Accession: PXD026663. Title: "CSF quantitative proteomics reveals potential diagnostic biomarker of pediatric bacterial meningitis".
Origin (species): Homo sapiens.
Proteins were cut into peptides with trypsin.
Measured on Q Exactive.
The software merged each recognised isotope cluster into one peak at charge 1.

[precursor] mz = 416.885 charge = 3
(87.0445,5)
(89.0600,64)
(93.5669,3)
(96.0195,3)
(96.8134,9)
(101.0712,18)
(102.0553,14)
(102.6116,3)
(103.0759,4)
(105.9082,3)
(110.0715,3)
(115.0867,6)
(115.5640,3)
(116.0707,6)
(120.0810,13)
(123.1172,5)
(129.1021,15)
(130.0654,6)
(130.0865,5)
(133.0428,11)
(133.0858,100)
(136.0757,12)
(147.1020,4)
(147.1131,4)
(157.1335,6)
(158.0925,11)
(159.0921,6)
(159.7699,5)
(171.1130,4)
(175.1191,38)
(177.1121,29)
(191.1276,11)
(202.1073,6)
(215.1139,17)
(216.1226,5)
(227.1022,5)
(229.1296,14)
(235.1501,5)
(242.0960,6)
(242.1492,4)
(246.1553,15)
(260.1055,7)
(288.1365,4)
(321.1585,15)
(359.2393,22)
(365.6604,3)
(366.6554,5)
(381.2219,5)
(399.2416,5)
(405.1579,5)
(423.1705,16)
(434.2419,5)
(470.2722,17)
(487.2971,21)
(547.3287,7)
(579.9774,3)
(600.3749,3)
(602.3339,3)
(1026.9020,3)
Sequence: QMYPELQIAR
Est. probability: 0.99
Mods: none; Theoretical neutral mass: 1247.6332 Da; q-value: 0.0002; Source protein: Amyloid beta precursor like protein 1 (APLP1, P51693); Location: 97-106; Organism: Homo sapiens
Peak identities: a1 = 101.0712, Imm-E = 102.0553, Imm-Y = 136.0757, y1-NH3 = 158.0925, y1 = 175.1191, y2-NH3 = 229.1296, b2-H2O = 242.0960, y2 = 246.1553, b2 = 260.1055, y3 = 359.2393, b3-H2O = 405.1579, b3 = 423.1705, y4-NH3 = 470.2722, y4 = 487.2971, y5 = 600.3749